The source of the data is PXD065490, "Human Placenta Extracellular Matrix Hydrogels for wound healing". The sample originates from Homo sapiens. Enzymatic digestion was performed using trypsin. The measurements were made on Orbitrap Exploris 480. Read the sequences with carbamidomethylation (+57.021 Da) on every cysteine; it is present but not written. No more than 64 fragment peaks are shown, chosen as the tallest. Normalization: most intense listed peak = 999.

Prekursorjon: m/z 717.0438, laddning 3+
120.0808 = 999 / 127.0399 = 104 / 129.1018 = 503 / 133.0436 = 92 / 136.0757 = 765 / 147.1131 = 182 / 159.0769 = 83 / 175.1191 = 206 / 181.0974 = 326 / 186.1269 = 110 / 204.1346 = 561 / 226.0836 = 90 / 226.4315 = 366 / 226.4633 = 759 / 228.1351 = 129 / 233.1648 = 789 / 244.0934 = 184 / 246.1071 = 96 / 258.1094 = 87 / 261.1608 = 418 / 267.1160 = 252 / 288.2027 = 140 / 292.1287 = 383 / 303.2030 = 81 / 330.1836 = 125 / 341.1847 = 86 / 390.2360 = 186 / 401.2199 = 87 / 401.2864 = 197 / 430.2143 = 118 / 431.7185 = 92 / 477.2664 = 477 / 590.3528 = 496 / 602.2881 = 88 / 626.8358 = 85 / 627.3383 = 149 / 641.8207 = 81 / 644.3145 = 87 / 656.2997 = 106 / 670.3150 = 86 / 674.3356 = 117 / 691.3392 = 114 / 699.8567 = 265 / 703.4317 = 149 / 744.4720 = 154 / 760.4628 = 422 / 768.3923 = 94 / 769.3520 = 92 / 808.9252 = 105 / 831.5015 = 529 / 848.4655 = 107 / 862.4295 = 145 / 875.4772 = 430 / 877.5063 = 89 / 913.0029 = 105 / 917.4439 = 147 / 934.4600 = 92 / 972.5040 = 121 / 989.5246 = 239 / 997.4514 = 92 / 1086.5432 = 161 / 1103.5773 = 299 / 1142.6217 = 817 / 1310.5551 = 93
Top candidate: FLSASINEALNNN(deam)GILSSVGK (98%)
Formula: C93H153N25O33 | Precursor mass error: +1.5 ppm | Intensity explained: 51% | Cleavages seen: 13 of 20 | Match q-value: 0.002 | Precursor neutral mass: 2148.110 Da | Order not shown by the fragments: F1-L2, S3-E8, A9-L10
Fragment matches:
immonium F: 120.0808
y1-H2O: 129.1018
y1: 147.1131
int(SA): 159.0769
y2: 204.1346
int(NE-H2O): 226.0836
int(IN): 228.1351
a2: 233.1648
int(NE): 244.0934
int(SAS): 246.1071
b2: 261.1608
y3: 303.2030
b3-H2O: 330.1836
y4: 390.2360
b4-H2O: 401.2199
y5: 477.2664
y6: 590.3528
y14-H2O^2: 699.8567
y7: 703.4317
y8: 760.4628
b8: 862.4295
y9: 875.4772
y10-NH3: 972.5040
y10: 989.5246
y11-NH3: 1086.5432
y11: 1103.5773